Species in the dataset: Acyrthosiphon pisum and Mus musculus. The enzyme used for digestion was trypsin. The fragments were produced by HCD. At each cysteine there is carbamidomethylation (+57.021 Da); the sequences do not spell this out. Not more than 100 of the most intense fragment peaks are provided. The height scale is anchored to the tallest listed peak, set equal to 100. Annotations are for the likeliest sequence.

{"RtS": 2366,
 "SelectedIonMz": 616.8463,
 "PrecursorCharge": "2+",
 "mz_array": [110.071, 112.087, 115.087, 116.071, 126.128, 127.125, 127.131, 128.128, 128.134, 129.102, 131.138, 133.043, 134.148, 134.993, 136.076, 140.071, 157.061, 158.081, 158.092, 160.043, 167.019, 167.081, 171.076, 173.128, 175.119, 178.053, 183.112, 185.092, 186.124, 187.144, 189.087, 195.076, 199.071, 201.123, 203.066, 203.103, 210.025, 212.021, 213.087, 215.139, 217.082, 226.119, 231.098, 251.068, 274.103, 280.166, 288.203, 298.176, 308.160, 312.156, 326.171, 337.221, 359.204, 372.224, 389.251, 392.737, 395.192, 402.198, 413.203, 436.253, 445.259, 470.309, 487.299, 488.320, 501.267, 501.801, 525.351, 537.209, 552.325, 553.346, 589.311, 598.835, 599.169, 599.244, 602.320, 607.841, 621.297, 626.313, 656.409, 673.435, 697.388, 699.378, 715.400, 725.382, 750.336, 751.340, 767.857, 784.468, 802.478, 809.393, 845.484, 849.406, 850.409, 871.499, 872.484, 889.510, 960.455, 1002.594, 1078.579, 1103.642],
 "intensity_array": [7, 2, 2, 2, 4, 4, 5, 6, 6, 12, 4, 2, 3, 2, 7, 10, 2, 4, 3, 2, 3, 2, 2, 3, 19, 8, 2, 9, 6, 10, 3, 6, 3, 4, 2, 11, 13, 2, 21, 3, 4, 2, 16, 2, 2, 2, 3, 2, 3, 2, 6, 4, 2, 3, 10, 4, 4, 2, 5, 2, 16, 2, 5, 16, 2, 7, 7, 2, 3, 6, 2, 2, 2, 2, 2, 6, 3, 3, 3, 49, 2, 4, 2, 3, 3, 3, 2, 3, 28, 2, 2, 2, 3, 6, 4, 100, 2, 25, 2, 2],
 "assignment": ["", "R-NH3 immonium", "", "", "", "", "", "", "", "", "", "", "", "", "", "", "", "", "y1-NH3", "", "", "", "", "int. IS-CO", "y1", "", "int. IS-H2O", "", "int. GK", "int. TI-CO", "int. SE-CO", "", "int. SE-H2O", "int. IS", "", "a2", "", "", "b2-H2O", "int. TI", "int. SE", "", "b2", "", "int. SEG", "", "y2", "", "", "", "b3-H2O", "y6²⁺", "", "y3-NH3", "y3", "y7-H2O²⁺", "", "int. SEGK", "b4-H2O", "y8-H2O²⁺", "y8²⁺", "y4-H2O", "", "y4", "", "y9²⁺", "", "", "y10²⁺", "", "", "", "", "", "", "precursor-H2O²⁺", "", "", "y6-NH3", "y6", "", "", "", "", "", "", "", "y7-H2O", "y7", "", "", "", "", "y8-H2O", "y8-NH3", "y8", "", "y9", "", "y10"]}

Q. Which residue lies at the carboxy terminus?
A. Arginine, R.

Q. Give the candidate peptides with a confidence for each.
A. ETISEGKVTLR (99%)

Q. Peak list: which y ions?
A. y1, y2, y3, y4, y6, y7, y8, y9 and y10.

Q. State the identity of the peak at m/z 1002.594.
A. The identity of the m/z 1002.594 peak is y9: the last 9 residues (ISEGKVTLR), charge 1+.

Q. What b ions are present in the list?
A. b2.